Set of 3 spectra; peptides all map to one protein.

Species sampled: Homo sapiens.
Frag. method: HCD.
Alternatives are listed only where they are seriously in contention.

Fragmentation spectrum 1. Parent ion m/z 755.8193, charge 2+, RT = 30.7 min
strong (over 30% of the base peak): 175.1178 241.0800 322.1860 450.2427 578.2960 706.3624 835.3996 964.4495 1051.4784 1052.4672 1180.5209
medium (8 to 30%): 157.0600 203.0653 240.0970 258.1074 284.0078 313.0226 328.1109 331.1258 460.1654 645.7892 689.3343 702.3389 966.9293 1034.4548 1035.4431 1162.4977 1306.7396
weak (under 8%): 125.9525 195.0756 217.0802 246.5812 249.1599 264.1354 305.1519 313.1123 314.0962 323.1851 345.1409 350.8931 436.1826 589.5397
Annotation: y1 at 175.12, y2 at 322.19, y3 at 450.24, y4 at 578.30, y5 at 706.36, y6 at 835.40, y7 at 964.45, y8 at 1051.48, y9 at 1180.52, b2 at 203.07, b3 at 331.13, b4 at 460.17, y5-NH3 at 689.33, y8-NH3 at 1034.45, y9-H2O at 1162.50, y10-H2O^2 at 645.79, b3-H2O at 313.11, b3-NH3 at 314.10, int ES at 217.08, int QE-H2O at 240.10, int QE at 258.11, int QES at 345.14
Best match: SDQESEEQQQFR (99%)

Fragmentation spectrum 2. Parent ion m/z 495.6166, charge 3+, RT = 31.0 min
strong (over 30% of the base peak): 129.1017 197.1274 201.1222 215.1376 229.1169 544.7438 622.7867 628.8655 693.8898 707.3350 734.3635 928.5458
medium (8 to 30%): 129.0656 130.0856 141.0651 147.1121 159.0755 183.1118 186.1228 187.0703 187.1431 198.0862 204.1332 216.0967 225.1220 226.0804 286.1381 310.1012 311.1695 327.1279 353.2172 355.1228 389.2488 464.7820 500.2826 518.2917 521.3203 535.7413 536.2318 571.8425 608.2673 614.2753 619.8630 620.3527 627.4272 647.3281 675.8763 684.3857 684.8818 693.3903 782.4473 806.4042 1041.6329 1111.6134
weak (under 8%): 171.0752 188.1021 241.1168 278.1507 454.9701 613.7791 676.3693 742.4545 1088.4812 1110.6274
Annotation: y1 at 147.11, y5 at 627.43, y6 at 742.45, y8 at 928.55, y8^2 at 464.78, y9 at 1041.63, y9^2 at 521.32, y10^2 at 571.84, y11^2 at 628.87, y12^2 at 693.39, b2 at 229.12, y1-H2O at 129.10, y1-NH3 at 130.09, y11-H2O^2 at 619.86, y11-NH3^2 at 620.35, y12-H2O^2 at 684.39, y12-NH3^2 at 684.88, a2 at 201.12, y12^2 iso1 at 693.89
Best match: VENTISVDRPVKK (99%)

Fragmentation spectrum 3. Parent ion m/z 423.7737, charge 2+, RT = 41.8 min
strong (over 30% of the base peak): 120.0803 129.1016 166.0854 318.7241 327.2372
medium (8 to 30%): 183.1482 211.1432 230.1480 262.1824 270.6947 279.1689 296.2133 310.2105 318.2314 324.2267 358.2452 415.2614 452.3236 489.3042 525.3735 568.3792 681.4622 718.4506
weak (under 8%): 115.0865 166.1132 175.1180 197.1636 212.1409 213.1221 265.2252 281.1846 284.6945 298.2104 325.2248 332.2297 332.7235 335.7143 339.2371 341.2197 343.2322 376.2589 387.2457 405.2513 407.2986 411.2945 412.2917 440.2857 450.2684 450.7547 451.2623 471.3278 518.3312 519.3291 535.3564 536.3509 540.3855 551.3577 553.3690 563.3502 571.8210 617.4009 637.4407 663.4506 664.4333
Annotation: y1 at 166.09, y2 at 279.17, y4 at 489.30, y5 at 617.40, y6 at 718.45, b2 at 230.15, b3 at 358.25, b5 at 568.38, b5^2 at 284.69, b6 at 681.46, b2-H2O at 212.14, b2-NH3 at 213.12, b3-NH3 at 341.22, b5-NH3 at 551.36, b6-H2O at 663.45, b6-NH3 at 664.43, b6-H2O^2 at 332.23, b6-NH3^2 at 332.72, a5 at 540.39, prec-NH3^2 at 415.26, int PII at 324.23, int KPI at 339.24, int TKPI at 440.29, int KPII at 452.32, immonium F at 120.08
Best match: KTKPIIF (95%)

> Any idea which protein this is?
Calpain-3 (CAPN3, P20807).

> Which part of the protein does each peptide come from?
VENTISVDRPVKK (584-596), KTKPIIF (598-604), SDQESEEQQQFR (644-655).

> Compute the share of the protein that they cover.
Of the 821 residues in the protein, the peptides cover 32, or 4%.